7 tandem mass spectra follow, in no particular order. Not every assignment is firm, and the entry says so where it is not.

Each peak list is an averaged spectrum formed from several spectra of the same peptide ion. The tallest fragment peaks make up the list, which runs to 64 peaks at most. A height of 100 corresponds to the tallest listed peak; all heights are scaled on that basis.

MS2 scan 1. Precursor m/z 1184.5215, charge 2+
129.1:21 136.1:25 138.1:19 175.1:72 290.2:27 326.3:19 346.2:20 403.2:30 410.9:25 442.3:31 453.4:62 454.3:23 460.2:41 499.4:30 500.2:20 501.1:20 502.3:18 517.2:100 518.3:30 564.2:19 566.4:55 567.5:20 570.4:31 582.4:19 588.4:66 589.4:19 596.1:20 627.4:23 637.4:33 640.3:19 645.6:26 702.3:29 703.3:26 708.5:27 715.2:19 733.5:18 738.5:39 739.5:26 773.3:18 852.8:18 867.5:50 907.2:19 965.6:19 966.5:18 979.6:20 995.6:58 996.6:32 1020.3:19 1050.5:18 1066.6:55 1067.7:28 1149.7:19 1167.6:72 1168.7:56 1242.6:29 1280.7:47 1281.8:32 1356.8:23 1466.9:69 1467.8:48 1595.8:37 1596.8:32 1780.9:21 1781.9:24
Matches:
  (+42.01)-MDGGGGAGGAEGELTAQETALYDR [99%]
PTMs: acetylation on the N-terminus; Formula: C96H150N28O40S; Monoisotopic mass: 2367.0285 Da
Annotation: 136.1 (immonium Y), 175.1 (y1), 290.2 (y2), 346.2 (b3), 403.2 (b4), 442.3 (b5-H2O), 453.4 (y3), 454.3 (y3 13C), 460.2 (b5), 499.4 (b6-H2O), 517.2 (b6), 518.3 (b6 13C), 566.4 (y4), 567.5 (y4 13C), 570.4 (b7-H2O), 588.4 (b7), 589.4 (b7 13C), 627.4 (b8-H2O), 637.4 (y5), 702.3 (b9), 738.5 (y6), 773.3 (b10), 867.5 (y7), 995.6 (y8), 996.6 (y8 13C), 1066.6 (y9), 1067.7 (y9 13C), 1149.7 (y10-H2O), 1167.6 (y10), 1168.7 (y10 13C), 1280.7 (y11), 1281.8 (y11 13C), 1466.9 (y13), 1467.8 (y13 13C), 1595.8 (y14), 1596.8 (y14 13C), 1780.9 (y17), 1781.9 (y17 13C)

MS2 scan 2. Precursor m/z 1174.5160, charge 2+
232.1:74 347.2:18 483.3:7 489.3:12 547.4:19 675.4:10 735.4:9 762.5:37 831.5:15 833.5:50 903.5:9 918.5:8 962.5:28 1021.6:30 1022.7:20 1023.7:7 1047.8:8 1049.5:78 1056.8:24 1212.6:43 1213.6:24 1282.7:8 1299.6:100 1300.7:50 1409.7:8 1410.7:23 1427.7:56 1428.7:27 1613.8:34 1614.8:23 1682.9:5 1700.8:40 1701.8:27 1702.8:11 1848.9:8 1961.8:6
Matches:
  MSPAGGFSWQSYSEATNSLDGR [99%]
PTMs: none; Formula: C100H146N28O36S; Monoisotopic mass: 2347.0175 Da
Annotation: 232.1 (y2), 347.2 (y3), 483.3 (b6-H2O), 547.4 (y5), 735.4 (b8), 762.5 (y7), 833.5 (y8), 903.5 (b9-H2O), 962.5 (y9), 1021.6 (a10), 1049.5 (y10 or b10), 1056.8 (y20-H2O++), 1212.6 (y11), 1213.6 (y11 13C), 1282.7 (y12-NH3 or b12-NH3), 1299.6 (y12), 1300.7 (y12 13C), 1409.7 (y13-H2O), 1410.7 (y13-NH3), 1427.7 (y13), 1428.7 (y13 13C), 1613.8 (y14), 1614.8 (y14 13C), 1682.9 (y15-H2O), 1700.8 (y15), 1701.8 (y15 13C), 1961.8 (y18)

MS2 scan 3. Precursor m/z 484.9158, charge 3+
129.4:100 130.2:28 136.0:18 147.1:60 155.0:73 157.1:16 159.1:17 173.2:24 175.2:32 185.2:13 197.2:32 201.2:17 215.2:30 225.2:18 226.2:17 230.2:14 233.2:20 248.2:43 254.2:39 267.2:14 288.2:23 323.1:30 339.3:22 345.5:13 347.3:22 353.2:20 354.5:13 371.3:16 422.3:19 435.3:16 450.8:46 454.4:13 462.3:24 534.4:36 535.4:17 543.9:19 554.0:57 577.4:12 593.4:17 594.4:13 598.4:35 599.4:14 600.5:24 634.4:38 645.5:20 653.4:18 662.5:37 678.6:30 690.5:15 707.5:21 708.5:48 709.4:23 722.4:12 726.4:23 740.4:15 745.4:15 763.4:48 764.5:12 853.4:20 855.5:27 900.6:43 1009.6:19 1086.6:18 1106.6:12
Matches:
  PGVLSVHEGN(+0.98)DVTK [99%]
PTMs: deamidation on N10; Formula: C62H101N17O23; Monoisotopic mass: 1451.7256 Da
Annotation: 147.1 (y1), 155.0 (b2), 230.2 (y2-H2O), 248.2 (y2), 254.2 (b3), 339.3 (a4), 347.3 (y3), 450.8 (y8++), 454.4 (b5), 462.3 (y4), 543.9 (y10++), 554.0 (b11++), 577.4 (y5), 600.5 (y11++), 634.4 (y6), 678.6 (y13++), 690.5 (b7), 745.4 (y7-H2O), 763.4 (y7), 764.5 (y7 13C), 900.6 (y8), 1086.6 (y10), 1106.6 (b11)

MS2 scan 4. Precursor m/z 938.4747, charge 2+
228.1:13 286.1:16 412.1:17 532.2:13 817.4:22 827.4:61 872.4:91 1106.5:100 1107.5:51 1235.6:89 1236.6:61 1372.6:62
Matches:
  M(+15.99)GLWHEYAPLISSLSR [80%]
  MGLW(+15.99)HEYAPLISSLSR [5%]
Protein match: Rubisco accumulation factor 1, chloroplastic (RAF1, B4FR29)
Annotation, taking the likeliest candidate: 532.2 (y5-NH3), 827.4 (y14-H2O++), 872.4 (y8), 1106.5 (y10), 1107.5 (y10 13C), 1235.6 (y11), 1236.6 (y11 13C), 1372.6 (y12)

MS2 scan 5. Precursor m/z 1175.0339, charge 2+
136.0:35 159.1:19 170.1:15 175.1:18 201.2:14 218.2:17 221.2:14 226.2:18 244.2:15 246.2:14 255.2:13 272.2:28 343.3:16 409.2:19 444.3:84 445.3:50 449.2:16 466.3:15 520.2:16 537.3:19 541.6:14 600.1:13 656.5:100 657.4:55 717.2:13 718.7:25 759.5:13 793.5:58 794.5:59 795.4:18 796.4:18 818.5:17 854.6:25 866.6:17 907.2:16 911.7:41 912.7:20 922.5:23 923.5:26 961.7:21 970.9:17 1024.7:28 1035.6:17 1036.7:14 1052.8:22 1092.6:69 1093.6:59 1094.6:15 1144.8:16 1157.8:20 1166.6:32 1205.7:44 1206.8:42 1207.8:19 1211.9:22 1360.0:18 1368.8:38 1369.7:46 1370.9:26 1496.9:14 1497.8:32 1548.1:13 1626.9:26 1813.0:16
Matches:
  NMYGAWEQ(+0.98)YLGLEHPDTAPR [99%]
PTMs: deamidation on Q8; Formula: C105H149N27O33S; Monoisotopic mass: 2348.0532 Da
Annotation: 136.0 (immonium Y), 159.1 (immonium W), 175.1 (y1), 218.2 (a2), 246.2 (b2), 255.2 (y2-NH3), 272.2 (y2), 343.3 (y3), 409.2 (b3), 444.3 (y4), 449.2 (b4-NH3), 466.3 (b4), 520.2 (b5-NH3), 537.3 (b5), 656.5 (y6), 657.4 (y6 13C), 793.5 (y7), 907.2 (y15++), 922.5 (y8), 1035.6 (y9), 1052.8 (y18++), 1092.6 (y10), 1093.6 (y10 13C), 1205.7 (y11), 1368.8 (y12), 1497.8 (y13), 1626.9 (y14), 1813.0 (y15)

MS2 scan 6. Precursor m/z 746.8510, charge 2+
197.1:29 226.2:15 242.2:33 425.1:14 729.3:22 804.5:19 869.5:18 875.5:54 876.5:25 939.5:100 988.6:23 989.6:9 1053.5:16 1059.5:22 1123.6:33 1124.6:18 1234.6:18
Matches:
  QLQAIATDEM(+15.99)DNK [90%]
PTMs: oxidation on M10; Formula: C60H101N17O25S; Monoisotopic mass: 1491.6875 Da
Annotation: 242.2 (b2), 939.5 (y8), 1123.6 (y10), 1124.6 (y10 13C), 1234.6 (y11-NH3)

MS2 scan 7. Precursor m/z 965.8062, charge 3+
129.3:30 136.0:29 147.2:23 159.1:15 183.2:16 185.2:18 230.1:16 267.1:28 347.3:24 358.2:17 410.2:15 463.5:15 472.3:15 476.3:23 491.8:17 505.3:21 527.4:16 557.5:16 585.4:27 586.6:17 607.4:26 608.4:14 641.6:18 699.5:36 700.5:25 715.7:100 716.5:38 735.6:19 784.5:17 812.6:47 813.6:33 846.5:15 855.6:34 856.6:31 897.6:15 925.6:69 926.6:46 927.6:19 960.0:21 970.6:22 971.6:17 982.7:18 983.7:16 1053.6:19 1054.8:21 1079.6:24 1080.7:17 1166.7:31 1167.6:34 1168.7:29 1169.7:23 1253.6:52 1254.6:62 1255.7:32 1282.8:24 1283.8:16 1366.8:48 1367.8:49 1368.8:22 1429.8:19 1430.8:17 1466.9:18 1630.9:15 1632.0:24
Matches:
  RDEAINLLGADN(+0.98)FVISSDTQQMESLK [55%]
  RDEAINLLGADNFVISSDTQ(+0.98)QMESLK [35%]
  RDEAINLLGADNFVISSDTQQ(+0.98)MESLK [5%]
Annotation, taking the likeliest candidate: 129.3 (a1 or y1-H2O), 147.2 (y1), 347.3 (y3), 463.5 (b8++), 472.3 (b4), 476.3 (y4), 491.8 (b9++), 527.4 (b10++), 557.5 (a5), 585.4 (b5), 607.4 (y5), 699.5 (b6), 715.7 (b13++), 735.6 (y6), 784.5 (a7), 812.6 (b7), 846.5 (y7-NH3), 855.6 (y15-H2O++), 897.6 (a8), 925.6 (b8), 926.6 (b8 13C), 960.0 (p-H2O+++), 982.7 (b9), 1053.6 (b10), 1079.6 (y9), 1080.7 (y9 13C), 1166.7 (y10), 1253.6 (y11), 1366.8 (y12), 1367.8 (y12 13C)

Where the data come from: Organism(s): Zea mays. Fragmented by HCD. Fragment tolerance: 0.5 m/z.